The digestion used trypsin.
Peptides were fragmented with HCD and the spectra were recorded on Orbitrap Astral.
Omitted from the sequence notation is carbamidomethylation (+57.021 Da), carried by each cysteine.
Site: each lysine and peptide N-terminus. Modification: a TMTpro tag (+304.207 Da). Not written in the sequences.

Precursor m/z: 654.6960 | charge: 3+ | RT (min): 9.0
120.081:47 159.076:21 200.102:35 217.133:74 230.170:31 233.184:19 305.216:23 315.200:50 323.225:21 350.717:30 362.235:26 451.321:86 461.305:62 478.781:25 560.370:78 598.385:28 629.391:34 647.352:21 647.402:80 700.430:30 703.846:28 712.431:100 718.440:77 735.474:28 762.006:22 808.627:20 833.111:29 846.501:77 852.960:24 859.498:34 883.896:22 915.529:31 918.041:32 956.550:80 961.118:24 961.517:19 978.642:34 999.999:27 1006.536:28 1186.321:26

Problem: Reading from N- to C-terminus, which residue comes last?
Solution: The residue is lysine (K).

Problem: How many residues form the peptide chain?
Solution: Length: 13 residues.

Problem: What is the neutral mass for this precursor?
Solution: Applying (m/z − 1.00728) × 3 yields 1961.066 Da.

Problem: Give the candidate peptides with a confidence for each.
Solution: GVVSAQCPFGGFK 0.99

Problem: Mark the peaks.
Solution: imm(F) = 120.081, int(SA) = 159.076, int(AQ) = 200.102, whole tag = 305.216, b1 = 362.235, y1 = 451.321, b2 = 461.305, y6++ = 478.781, b3 = 560.370, y2 = 598.385, b4-H2O = 629.391, b4 = 647.402, b5-H2O = 700.430, y4 = 712.431, b5 = 718.440, b6 = 846.501, y5 = 859.498, y6 = 956.550, b7 = 1006.536